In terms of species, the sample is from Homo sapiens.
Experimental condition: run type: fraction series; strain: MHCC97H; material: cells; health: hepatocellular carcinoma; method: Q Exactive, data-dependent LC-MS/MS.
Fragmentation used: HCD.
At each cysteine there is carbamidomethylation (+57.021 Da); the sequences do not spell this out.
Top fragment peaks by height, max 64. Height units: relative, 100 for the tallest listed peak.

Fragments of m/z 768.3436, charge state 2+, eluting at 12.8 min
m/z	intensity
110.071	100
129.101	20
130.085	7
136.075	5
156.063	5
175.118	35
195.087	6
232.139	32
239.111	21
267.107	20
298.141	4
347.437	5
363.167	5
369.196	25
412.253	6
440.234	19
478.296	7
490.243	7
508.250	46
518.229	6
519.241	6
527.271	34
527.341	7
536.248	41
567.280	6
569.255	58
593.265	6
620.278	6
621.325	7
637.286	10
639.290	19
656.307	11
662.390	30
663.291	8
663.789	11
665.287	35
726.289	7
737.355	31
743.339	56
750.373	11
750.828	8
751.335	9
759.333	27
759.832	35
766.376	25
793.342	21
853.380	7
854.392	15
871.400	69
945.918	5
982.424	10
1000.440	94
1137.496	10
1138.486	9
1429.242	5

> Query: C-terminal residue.
R (arginine).

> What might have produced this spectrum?
(pyro)-QVSTHEQSESAHGR [confident]

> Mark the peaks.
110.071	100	immonium H
129.101	20	unassigned
130.085	7	unassigned
136.075	5	unassigned
156.063	5	unassigned
175.118	35	y_1
195.087	6	internal HG
232.139	32	y_2
239.111	21	internal TH
267.107	20	internal HE
298.141	4	b_3
347.437	5	unassigned
363.167	5	y_7-H2O^2+
369.196	25	y_3
412.253	6	unassigned
440.234	19	y_4
478.296	7	unassigned
490.243	7	unassigned
508.250	46	a_5
518.229	6	b_5-H2O
519.241	6	unassigned
527.271	34	y_5
527.341	7	unassigned
536.248	41	b_5
567.280	6	unassigned
569.255	58	y_10^2+
593.265	6	unassigned
620.278	6	unassigned
621.325	7	unassigned
637.286	10	unassigned
639.290	19	y_6-NH3
656.307	11	y_6
662.390	30	unassigned
663.291	8	y_12^2+
663.789	11	y_12^2+ 13C
665.287	35	b_6
726.289	7	unassigned
737.355	31	unassigned
743.339	56	y_7
750.373	11	unassigned
750.828	8	unassigned
751.335	9	unassigned
759.333	27	p-H2O^2+
759.832	35	p-NH3^2+
766.376	25	unassigned
793.342	21	b_7
853.380	7	y_8-H2O
854.392	15	unassigned
871.400	69	y_8
945.918	5	unassigned
982.424	10	y_9-H2O
1000.440	94	y_9
1137.496	10	y_10
1138.486	9	unassigned
1429.242	5	unassigned

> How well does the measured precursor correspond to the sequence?
m/z (calc) = 768.3453; error = -2.2 ppm.